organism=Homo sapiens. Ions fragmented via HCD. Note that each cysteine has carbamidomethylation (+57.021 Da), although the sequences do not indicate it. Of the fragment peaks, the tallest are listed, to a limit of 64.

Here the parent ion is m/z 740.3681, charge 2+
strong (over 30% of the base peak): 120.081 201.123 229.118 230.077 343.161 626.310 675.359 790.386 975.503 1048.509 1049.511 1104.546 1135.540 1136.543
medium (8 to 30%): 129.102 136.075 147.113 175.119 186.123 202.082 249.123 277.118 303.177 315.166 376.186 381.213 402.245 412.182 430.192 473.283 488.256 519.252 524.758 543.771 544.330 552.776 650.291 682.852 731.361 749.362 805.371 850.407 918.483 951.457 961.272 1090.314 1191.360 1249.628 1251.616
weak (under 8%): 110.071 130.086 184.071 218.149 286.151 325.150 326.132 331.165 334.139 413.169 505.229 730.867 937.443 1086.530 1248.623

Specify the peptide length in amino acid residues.
13 amino acid residues.

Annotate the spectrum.
175.119: y1 +R | 303.177: y2 +Q | 402.245: y3 +V | 473.283: y4 +A | 675.359: y6 +MA | 790.386: y7 +D | 918.483: y8 +K | 975.503: y9 +G | 488.256: y9++ | 1104.546: y10 +E | 552.776: y10++ | 1251.616: y11 +F | 626.310: y11++ | 682.852: y12++ +L | 229.118: b2 +DL | 376.186: b3 +F | 505.229: b4 +E | 805.371: b7 +GKD | 286.151: y2-NH3 | 1086.530: y10-H2O | 543.771: y10-H2O++ | 201.123: a2 | 731.361: parent-H2O++ | 186.123: internal-GK | 249.123: internal-FE-CO | 277.118: internal-FE | 315.166: internal-EGK | 334.139: internal-FEG | 430.192: internal-EGKD | 120.081: imm(F)

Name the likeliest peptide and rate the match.
DLFEGKDMAAVQR
Match probability: 99%